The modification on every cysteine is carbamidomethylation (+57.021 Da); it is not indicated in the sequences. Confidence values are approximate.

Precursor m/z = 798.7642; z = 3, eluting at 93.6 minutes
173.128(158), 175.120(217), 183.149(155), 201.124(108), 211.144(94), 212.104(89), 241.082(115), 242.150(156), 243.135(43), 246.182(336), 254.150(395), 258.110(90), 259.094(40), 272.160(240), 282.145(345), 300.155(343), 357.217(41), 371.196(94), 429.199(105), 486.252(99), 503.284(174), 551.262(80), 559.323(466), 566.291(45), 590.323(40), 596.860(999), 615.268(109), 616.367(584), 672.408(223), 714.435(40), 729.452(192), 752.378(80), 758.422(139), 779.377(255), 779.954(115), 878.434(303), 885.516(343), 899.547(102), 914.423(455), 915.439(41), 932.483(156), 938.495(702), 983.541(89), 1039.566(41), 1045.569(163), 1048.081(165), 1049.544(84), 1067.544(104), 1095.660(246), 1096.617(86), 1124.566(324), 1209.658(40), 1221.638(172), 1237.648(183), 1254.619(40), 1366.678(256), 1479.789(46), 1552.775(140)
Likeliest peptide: [Acetyl]-GSIEEEARPLIEEGLILQEVK
Confidence: 99%
Modified residues: acetylation on the N-terminus
Calculated monoisotopic mass: 2393.2690 Da
Precursor error: +0.8 ppm
Bond coverage: 12 of 20
Observed mass: 2393.271 Da
Order taken from the database: G1-I3, E5-R8, P9-L10, Q18-E19, V20-K21
Fragment annotation: 243.135 [y4-H2O^2], 246.182 [y2], 272.160 [a3], 282.145 [b3-H2O], 300.155 [b3], 357.217 [y3-H2O], 371.196 [internal LQE], 429.199 [b4], 486.252 [y4-NH3], 503.284 [y4], 616.367 [y5], 729.452 [y6], 899.547 [y8], 914.423 [b8], 983.541 [y17^2], 1039.566 [y18-NH3^2], 1048.081 [y18^2], 1124.566 [b10], 1237.648 [b11], 1366.678 [b12], 1552.775 [b14]
Likely also present: QIYPPINVLPSLSR (2+, m/z 798.96): 175.120 [y1], 242.150 [b2], 559.323 [y5], 672.408 [y6], 885.516 [y8], 1095.660 [y10]

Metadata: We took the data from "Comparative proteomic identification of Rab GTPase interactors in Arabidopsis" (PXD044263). In terms of species, the sample is from Arabidopsis thaliana. Experimental condition: strain: Col-0; material: roots; treatment: naphthyl acetic acid; dose: 5 µM; time: 3 days after treatment (17 days growth); medium: 0.3x Murashige and Skoog, 1% sucrose, liquid; extract: anti-GFP co-immunoprecipitation of crosslinked microsomes. The protein sample was treated with trypsin for digestion. The spectra were recorded on Q Exactive.